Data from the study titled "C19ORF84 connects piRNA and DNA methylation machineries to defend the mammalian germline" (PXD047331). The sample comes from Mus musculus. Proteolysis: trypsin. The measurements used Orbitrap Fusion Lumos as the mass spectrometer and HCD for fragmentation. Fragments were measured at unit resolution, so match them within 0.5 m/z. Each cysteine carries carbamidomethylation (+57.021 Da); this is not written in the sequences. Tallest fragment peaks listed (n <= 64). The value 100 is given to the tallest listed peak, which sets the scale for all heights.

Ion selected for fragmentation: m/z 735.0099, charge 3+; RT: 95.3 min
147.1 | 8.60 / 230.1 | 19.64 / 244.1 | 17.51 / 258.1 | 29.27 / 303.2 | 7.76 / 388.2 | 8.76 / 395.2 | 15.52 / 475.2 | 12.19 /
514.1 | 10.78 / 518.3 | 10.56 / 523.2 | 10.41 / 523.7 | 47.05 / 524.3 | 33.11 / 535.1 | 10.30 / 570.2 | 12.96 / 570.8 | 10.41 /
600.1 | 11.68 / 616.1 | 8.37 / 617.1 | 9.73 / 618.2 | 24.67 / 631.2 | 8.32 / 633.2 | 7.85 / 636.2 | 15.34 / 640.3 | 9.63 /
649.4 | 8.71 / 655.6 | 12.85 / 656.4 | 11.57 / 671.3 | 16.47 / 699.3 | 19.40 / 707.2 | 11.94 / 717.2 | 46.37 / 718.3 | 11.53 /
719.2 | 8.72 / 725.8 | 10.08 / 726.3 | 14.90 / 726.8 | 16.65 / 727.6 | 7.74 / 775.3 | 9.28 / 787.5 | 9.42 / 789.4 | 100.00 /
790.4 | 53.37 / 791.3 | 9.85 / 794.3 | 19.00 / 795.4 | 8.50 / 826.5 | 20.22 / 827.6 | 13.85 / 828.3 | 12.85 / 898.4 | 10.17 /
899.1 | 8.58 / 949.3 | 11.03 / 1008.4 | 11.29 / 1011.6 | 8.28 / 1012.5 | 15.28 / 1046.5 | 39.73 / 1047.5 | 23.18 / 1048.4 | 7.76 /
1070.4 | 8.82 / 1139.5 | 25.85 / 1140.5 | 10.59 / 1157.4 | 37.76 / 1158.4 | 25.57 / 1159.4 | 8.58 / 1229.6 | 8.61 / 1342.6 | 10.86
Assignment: LPPQSPSM(+15.99)DTSPCPSSPVFR
Chance of being right: 90%
PTMs: oxidation on M8
Molecular formula: C94H147N25O32S2
Theoretical neutral mass: 2202.0085 Da
Explained intensity: 45%
Backbone bonds with an ion: 9 of 19
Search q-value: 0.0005
Organism: Mus musculus
Order taken from the database: L1-S5, P6-S7, M8-D9, P14-S15, P17-R20
Assignments:
y5++	303.2
y7++	395.2
y8++	475.2
y4	518.3
b5	523.2
y9++	523.7
b11-H2O++	570.2
y11++	618.2
b7	707.2
y7	789.4
y7 isotope	790.4
y8	949.3
y9	1046.5
y9 isotope	1047.5
b10	1070.4
b11-H2O	1139.5
b11-H2O isotope	1140.5
b11	1157.4
b11 isotope	1158.4